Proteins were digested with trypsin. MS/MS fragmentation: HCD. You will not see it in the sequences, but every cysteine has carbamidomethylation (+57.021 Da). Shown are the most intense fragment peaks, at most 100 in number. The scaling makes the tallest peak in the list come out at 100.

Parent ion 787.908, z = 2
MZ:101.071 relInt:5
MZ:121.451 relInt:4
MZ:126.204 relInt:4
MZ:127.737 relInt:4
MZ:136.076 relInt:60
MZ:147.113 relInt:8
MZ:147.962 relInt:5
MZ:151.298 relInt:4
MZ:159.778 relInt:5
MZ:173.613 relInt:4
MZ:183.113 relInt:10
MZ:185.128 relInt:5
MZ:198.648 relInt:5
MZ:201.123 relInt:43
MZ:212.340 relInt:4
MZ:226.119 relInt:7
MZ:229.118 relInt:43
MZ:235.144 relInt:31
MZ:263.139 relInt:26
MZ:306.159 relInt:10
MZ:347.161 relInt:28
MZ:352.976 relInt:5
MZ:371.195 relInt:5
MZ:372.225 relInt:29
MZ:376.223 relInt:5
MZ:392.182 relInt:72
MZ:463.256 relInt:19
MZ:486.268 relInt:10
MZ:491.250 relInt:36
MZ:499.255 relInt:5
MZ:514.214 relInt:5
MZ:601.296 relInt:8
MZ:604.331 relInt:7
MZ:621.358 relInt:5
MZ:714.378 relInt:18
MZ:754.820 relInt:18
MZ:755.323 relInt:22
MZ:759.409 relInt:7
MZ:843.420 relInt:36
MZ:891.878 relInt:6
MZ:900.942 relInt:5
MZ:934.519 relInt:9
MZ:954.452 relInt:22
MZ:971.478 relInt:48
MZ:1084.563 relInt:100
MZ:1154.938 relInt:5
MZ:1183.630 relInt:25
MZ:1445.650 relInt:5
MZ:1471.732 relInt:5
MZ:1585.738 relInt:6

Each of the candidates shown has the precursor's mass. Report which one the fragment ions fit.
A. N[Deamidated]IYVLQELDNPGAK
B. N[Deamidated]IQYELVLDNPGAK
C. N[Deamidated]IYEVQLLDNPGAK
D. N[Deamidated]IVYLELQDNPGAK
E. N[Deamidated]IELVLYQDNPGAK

N[Deamidated]IYVLQELDNPGAK, choice A. Matched b and y ions stand at 13 for A, 6 for B, 8 for C, 9 for D and 5 for E.

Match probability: 0.99
Fragment matches: 147.113 y1; 372.225 y4; 486.268 y5; 601.296 y6; 714.378 y7; 843.420 y8; 971.478 y9; 1084.563 y10; 1183.630 y11; 229.118 b2; 392.182 b3; 491.250 b4; 604.331 b5; 954.452 y9-NH3; 201.123 a2; 463.256 a4; 226.119 internal PGA; 235.144 internal YV-CO; 263.139 internal YV; 371.195 internal LQE; 376.223 internal IYV; 101.071 imm. Q; 136.076 imm. Y